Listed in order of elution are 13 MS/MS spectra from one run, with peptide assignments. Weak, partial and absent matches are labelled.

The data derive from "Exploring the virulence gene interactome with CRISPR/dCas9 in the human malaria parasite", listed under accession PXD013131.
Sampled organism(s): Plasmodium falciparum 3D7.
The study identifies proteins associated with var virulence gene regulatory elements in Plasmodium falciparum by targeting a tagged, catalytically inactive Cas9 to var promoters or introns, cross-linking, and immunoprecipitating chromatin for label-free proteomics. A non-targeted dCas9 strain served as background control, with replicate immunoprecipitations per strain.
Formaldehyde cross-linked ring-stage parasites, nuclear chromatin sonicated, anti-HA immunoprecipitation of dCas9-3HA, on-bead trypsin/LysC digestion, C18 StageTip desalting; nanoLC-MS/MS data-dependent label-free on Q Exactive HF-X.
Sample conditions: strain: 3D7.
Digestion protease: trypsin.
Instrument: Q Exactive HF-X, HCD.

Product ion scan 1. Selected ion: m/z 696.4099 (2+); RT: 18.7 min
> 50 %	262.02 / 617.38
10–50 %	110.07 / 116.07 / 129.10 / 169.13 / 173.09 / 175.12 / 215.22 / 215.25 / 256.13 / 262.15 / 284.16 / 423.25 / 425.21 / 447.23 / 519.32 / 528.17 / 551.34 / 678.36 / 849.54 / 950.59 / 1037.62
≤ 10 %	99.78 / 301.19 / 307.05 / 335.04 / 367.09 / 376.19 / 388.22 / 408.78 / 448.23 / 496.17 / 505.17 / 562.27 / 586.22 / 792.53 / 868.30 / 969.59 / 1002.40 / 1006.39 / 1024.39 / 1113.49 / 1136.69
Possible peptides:
1. SAPVSTGIKK[Methyl]PHR (very weak, 30%)
2. SAPVSTGIKKPHR[Methyl] (very weak, 25%)
Same sequence; the site is what is uncertain.
Fragment ions, taking the likeliest candidate:
110.07	immonium H
175.12	y1
256.13	b3
284.16	internal PVS
519.32	y9^2
551.34	y4
617.38	y11^2
792.53	y6
849.54	y7
950.59	y8
1037.62	y9
1136.69	y10

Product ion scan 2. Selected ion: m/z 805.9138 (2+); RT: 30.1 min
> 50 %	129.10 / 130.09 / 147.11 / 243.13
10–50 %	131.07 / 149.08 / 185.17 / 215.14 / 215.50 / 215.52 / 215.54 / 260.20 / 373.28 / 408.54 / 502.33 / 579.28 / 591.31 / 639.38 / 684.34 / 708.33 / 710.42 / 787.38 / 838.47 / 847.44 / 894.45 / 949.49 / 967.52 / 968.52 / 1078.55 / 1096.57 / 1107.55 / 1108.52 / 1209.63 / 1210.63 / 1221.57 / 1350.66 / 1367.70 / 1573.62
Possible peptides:
1. LEGTNQEQAHEIIK picked at isotope +1 (very strong, 99%)
Explained intensity: 61% | Species: Plasmodium falciparum | Order taken from the database: L1-E2, G3-T4, N5-Q6
Fragment ions:
129.10	y1-18
130.09	y1-17
147.11	y1
215.14	a2
243.13	b2
260.20	y2
373.28	y3
502.33	y4
639.38	y5
684.34	y12^2
710.42	y6
838.47	y7
949.49	y8-18
967.52	y8
968.52	y8 M+1
1078.55	y9-17
1108.52	b10
1209.63	y10
1350.66	y12-17
1367.70	y12

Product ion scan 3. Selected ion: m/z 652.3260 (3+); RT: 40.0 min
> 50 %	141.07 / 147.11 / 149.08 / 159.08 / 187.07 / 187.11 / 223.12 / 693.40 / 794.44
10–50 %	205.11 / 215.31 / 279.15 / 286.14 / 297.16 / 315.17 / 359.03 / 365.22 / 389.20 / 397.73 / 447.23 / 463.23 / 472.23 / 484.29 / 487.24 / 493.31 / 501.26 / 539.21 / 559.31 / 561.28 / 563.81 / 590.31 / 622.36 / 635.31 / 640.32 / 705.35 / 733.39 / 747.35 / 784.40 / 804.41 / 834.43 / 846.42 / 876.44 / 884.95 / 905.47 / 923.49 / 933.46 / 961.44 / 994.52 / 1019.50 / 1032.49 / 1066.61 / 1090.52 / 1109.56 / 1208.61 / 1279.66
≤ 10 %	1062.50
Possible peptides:
1. GETTTK[Carboxymethyl]AVDAETAEKAFK (moderate, 75%)
Fragment ions:
147.11	y1
159.08	a2
187.07	b2
286.14	internal AVD
365.22	y3
389.20	internal TTK[Carboxymethyl]
397.73	y7^2
472.23	b9-18^2
493.31	y4
590.31	y16^3
622.36	y5
693.40	y6
733.39	y13^2
747.35	b7
794.44	y7
834.43	y15^2
846.42	b8
876.44	y16-17^2
884.95	y16^2
905.47	y8-18
923.49	y8
933.46	a9
961.44	b9
994.52	y9
1032.49	b10
1109.56	y10
1208.61	y11
1279.66	y12

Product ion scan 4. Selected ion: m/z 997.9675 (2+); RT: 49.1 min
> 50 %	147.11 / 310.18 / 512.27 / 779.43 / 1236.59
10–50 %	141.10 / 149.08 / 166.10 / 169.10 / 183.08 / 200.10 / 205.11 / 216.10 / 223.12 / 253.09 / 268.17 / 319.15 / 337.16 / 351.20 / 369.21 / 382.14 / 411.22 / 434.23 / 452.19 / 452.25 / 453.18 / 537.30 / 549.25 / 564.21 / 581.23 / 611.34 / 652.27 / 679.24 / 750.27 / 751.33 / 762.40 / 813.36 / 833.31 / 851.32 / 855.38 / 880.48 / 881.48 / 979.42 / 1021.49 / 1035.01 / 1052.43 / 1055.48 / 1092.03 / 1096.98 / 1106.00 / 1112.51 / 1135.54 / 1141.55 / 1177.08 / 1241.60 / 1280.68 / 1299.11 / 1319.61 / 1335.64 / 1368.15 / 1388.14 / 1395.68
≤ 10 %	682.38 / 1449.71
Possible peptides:
1. TNNNTNVTNTGYYNLYK picked at isotope +1 (very strong, 99%)
Explained intensity: 18% | Species: Plasmodium falciparum | Order taken from the database: T1-N2, N3-T5, T10-Y13, N14-L15
Fragment ions:
147.11	y1
216.10	b2
310.18	y2
537.30	y4
1021.49	y8
1135.54	y9
1236.59	y10
1335.64	y11
1449.71	y12

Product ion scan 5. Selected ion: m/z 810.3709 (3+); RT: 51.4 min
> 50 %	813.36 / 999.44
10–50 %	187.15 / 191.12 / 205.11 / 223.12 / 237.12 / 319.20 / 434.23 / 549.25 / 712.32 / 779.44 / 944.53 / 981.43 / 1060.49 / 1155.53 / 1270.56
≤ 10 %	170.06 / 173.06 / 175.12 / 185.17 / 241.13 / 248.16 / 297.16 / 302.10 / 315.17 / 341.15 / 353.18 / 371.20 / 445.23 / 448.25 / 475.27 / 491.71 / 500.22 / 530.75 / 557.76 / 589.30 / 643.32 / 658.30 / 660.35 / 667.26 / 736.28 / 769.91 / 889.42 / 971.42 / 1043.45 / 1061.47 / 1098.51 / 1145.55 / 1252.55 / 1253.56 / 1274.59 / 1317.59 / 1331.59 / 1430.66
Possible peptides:
1. AFKQNANDNGVDGVWTYDDATK (moderate, 75%)
Fragment ions:
173.06	internal DG
191.12	a2
248.16	y2
302.10	internal DDA
319.20	y3
371.20	internal VDGV
434.23	y4
475.27	b4
491.71	y8-17^2
500.22	y8^2
530.75	b10^2
549.25	y5
589.30	b5
643.32	b6-17
660.35	b6
712.32	y6
813.36	y7
889.42	b8
981.43	y8-18
999.44	y8
1043.45	b10-17
1060.49	b10
1098.51	y9
1155.53	y10
1252.55	y11-18
1253.56	y11-17
1270.56	y11
1274.59	b12
1331.59	b13
1430.66	b14

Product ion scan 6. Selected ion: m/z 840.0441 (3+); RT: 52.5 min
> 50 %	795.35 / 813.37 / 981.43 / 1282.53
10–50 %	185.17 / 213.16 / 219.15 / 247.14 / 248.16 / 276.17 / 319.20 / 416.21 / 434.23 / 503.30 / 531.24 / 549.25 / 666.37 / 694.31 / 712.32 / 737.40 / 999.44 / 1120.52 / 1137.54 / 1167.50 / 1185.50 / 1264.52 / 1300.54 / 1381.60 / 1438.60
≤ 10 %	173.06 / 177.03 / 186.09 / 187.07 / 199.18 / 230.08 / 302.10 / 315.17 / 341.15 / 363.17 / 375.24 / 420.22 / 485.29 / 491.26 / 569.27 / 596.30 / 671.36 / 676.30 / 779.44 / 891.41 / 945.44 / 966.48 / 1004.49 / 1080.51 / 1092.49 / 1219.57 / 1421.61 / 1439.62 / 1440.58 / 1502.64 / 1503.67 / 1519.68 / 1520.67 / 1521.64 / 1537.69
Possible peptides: no reliable match

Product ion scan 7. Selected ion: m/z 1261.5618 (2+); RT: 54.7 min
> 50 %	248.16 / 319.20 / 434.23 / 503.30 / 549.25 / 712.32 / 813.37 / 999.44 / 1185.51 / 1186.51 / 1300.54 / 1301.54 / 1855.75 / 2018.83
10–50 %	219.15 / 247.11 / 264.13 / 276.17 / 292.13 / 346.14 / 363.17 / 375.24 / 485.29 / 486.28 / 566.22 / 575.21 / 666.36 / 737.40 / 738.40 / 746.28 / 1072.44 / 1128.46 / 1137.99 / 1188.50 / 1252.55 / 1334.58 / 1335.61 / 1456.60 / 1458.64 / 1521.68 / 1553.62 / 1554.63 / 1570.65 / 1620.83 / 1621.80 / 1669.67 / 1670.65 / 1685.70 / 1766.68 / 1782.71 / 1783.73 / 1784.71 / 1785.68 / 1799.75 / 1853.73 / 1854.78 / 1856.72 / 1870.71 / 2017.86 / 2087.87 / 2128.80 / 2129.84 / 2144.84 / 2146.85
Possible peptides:
1. VFKQYGNDNGVDGEWTYDDATK (moderate, 75%)
Fragment ions:
219.15	a2
248.16	y2
264.13	internal QY-28
276.17	internal FK
292.13	internal QY
319.20	y3
375.24	b3
434.23	y4
485.29	b4-18
503.30	b4
549.25	y5
666.36	b5
712.32	y6
813.37	y7
999.44	y8
1137.99	b20^2
1185.51	y10
1186.51	y10 M+1
1188.50	b21^2
1252.55	p-18^2
1300.54	y11
1301.54	y11 M+1
1685.70	y15
1782.71	y16-17
1799.75	y16

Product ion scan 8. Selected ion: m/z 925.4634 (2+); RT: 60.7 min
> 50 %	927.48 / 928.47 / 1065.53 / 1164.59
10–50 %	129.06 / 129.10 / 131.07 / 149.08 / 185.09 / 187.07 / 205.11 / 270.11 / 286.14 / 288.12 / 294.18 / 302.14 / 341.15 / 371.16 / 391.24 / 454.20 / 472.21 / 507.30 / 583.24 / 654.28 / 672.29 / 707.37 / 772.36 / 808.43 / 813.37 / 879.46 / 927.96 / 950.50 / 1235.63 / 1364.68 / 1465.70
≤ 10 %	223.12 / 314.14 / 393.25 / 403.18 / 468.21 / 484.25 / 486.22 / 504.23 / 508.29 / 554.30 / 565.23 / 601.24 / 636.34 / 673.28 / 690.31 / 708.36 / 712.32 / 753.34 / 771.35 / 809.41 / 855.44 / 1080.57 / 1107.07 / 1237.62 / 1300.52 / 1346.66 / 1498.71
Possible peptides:
1. GETTT[Dehydrated]EAVDAATAEKVFK (weak, 55%)
2. GETT[Dehydrated]TEAVDAATAEKVFK (very weak, 25%)
3. GETTTE[Dehydrated]AVDAATAEKVFK (very weak, 10%)
Same sequence; the site is what is uncertain.
Species: Streptococcus sp.
Fragment ions, taking the likeliest candidate:
129.10	y1-18
187.07	b2
270.11	b3-18
288.12	b3
294.18	y2
371.16	b4-18
393.25	y3
454.20	b5-18
472.21	b5
583.24	b6-18
601.24	b6
654.28	b7-18
672.29	b7
753.34	b8-18
771.35	b8

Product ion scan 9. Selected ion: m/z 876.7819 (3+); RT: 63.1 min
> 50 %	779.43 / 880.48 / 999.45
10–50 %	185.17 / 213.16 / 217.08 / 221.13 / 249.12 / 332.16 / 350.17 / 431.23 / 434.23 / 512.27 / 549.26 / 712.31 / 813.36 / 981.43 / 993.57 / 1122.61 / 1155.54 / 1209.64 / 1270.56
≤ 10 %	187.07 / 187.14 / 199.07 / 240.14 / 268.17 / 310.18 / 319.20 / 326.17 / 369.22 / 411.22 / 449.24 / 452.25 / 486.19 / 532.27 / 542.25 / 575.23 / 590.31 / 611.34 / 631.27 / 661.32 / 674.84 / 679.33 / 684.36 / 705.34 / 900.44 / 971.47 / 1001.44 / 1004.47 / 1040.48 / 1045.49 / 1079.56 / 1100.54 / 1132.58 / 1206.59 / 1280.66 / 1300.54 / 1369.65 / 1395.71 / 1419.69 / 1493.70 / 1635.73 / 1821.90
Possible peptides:
1. TFTVTEKPEVTDASELTPAVTTYK (moderate, 75%)
Fragment ions:
187.07	internal DA
199.07	internal TD-18
217.08	internal TD
221.13	a2
249.12	b2
268.17	internal PAV
310.18	y2
326.17	internal PEV
332.16	b3-18
350.17	b3
369.22	internal TPAV
411.22	y3
431.23	b4-18
449.24	b4
512.27	y4
532.27	b5-18
542.25	internal PEVTD
611.34	y5
661.32	b6-18
674.84	b12^2
679.33	b6
779.43	y7
880.48	y8
993.57	y9
1100.54	b21-18^2
1122.61	y10
1132.58	b10
1209.64	y11
1280.66	y12
1395.71	y13
1419.69	b13
1821.90	y17

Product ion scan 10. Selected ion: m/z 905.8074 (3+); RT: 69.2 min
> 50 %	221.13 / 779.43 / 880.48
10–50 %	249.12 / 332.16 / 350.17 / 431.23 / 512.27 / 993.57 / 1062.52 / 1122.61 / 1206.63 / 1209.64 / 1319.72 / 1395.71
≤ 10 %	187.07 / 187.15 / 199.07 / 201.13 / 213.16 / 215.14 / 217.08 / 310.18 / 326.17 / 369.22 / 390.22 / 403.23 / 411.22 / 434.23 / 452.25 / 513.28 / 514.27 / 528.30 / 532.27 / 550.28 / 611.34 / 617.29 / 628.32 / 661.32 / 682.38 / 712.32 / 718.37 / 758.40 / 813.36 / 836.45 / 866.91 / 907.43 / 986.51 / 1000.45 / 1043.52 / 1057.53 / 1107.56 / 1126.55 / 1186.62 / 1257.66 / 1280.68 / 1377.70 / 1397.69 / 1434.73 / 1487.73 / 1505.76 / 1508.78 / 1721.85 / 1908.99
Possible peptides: unidentified

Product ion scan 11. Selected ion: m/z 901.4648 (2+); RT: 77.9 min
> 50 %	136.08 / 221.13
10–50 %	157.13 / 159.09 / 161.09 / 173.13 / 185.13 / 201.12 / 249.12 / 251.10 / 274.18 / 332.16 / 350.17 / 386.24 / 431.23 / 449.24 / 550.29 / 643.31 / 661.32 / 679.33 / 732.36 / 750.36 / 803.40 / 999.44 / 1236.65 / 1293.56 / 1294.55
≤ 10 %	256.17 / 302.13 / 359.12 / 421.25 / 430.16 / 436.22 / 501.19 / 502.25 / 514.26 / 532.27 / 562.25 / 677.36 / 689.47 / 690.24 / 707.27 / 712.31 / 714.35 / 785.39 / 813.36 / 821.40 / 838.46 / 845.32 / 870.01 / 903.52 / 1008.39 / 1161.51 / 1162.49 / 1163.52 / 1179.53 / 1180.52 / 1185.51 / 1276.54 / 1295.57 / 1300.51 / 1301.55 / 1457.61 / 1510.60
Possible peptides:
1. SISNYGEFLLLQSSSR picked at isotope +1 (very weak, 30%)
Fragment ions:
136.08	immonium Y
173.13	a2
201.12	b2
332.16	y3-17
436.22	y4
677.36	y6
903.52	y8
1236.65	y11

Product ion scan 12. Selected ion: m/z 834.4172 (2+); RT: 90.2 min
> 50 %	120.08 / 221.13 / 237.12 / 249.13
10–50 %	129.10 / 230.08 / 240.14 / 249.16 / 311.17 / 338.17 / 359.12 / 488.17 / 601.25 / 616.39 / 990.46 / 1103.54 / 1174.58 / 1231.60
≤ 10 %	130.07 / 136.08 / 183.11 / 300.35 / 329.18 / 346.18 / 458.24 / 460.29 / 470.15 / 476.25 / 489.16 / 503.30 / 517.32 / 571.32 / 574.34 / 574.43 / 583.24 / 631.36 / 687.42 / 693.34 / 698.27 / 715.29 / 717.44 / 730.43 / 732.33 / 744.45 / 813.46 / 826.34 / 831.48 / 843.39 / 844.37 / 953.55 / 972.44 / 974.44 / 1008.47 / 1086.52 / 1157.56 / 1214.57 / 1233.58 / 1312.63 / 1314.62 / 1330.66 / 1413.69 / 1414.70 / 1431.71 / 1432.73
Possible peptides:
1. NDEELNKFLAGVTFA (very strong, 99%)
Explained intensity: 73% | Species: Plasmodium falciparum | Order taken from the database: N1-D2, F14-A15
Fragment ions:
120.08	immonium F
221.13	internal TF-28
230.08	b2
237.12	y2
249.13	internal TF
329.18	internal AGVT
338.17	y3
359.12	b3
460.29	internal KFLA
470.15	b4-18
476.25	y5-18
488.17	b4
503.30	internal LNKF
583.24	b5-18
601.25	b5
698.27	b6-17
715.29	b6
843.39	b7
953.55	y9
972.44	b8-18
990.46	b8
1086.52	b9-17
1103.54	b9
1157.56	b10-17
1174.58	b10
1214.57	b11-17
1231.60	b11
1330.66	b12
1413.69	b13-18
1414.70	b13-17
1431.71	b13

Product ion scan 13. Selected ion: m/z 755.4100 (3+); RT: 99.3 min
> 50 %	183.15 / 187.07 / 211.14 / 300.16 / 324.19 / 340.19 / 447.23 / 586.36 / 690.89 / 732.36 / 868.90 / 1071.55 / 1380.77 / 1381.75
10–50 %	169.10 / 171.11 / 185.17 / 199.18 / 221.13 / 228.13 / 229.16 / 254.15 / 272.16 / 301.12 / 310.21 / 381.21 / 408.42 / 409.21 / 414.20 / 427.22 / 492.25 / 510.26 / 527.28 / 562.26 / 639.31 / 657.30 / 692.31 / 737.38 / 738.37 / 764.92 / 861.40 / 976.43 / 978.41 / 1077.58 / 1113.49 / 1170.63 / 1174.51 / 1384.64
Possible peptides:
1. QVLGEN[Ammonia-loss]LFPLVANYHPTLAGK (very weak, 35%)
Fragment ions:
228.13	b2
300.16	internal LGE
310.21	internal PLV
324.19	b3-17
381.21	b4-17
492.25	y9-17^2
510.26	b5-17
527.28	b5
586.36	y6
690.89	y13^2
737.38	b7
1071.55	y10
1077.58	b10-17
1170.63	y11
1380.77	y13